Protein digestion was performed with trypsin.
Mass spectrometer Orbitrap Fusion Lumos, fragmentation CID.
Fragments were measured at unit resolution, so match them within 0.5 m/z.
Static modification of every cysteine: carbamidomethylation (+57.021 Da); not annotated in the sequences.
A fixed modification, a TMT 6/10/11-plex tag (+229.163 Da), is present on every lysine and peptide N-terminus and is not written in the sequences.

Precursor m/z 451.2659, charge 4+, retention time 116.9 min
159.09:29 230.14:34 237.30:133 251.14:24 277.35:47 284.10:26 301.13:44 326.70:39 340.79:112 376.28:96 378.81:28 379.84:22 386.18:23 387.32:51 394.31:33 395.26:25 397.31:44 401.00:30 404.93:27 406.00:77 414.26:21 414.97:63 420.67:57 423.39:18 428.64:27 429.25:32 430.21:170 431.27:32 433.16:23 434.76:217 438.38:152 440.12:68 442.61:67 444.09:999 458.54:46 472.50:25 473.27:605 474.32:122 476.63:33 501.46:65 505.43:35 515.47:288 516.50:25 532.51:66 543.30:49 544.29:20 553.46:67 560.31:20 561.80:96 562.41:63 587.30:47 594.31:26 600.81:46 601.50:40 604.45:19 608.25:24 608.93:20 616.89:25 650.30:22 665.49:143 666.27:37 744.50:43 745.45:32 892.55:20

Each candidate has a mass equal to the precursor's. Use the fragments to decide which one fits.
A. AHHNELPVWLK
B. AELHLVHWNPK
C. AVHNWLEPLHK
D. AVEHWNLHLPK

Choice B, AELHLVHWNPK.

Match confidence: 99%
Assigned peaks: 159.09 = immonium W, 237.30 = y_2++, 301.13 = b_1, 340.79 = b_4++, 376.28 = y_1, 397.31 = b_5++, 430.21 = b_2, 431.27 = b_2 iso1, 444.09 = b_9+++, 473.27 = y_2, 474.32 = y_2 iso1, 505.43 = y_6++, 515.47 = b_7++, 543.30 = b_3, 544.29 = b_3 iso1, 561.80 = y_7++, 587.30 = y_3, 665.49 = b_9++, 892.55 = b_6